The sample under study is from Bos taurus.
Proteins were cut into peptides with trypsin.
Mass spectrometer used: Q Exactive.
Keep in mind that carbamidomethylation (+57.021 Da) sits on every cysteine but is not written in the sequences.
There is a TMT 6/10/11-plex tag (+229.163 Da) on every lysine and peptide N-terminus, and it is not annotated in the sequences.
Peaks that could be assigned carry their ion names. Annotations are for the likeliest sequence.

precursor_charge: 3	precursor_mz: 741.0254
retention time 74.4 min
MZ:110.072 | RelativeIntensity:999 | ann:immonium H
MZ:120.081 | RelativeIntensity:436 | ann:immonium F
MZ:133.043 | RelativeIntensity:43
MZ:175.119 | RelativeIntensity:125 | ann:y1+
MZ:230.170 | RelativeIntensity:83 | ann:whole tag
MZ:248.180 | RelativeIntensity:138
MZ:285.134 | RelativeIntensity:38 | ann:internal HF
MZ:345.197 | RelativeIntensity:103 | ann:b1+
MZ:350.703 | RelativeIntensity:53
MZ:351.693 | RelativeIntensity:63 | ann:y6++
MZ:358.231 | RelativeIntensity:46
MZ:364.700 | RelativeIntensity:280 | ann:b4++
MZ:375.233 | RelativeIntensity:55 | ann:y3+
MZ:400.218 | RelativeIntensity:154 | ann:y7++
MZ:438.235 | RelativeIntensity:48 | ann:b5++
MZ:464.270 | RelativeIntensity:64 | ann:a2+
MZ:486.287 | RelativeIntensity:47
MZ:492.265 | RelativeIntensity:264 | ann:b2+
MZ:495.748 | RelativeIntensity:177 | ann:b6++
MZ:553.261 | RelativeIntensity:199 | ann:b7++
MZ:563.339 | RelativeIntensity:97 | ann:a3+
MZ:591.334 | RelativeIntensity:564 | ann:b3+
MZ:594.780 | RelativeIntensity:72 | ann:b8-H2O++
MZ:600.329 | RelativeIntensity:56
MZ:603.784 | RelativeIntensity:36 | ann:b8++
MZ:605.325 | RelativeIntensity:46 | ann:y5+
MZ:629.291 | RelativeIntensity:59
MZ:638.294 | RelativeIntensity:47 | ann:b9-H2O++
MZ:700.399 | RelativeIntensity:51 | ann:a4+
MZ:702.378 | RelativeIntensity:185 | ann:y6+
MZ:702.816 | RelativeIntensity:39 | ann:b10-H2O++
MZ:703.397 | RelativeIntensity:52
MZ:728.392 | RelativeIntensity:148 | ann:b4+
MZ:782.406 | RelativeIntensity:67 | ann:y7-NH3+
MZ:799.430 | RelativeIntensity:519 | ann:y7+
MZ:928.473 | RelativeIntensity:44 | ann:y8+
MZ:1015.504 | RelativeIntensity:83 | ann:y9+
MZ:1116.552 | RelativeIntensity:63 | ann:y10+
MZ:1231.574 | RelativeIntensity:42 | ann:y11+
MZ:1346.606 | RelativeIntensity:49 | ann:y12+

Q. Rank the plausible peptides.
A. DFVHFDDTSEPPTETVR
Est. probability: 0.99
Other contenders: -

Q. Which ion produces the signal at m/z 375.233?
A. The m/z 375.233 peak is y3+, meaning the last 3 residues (TVR), charge 1+.

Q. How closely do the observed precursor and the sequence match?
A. The theoretical m/z is 741.0252, which gives an error of +0.3 ppm.

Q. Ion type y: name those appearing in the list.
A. y1, y3, y5, y6, y7, y8, y9, y10, y11 and y12.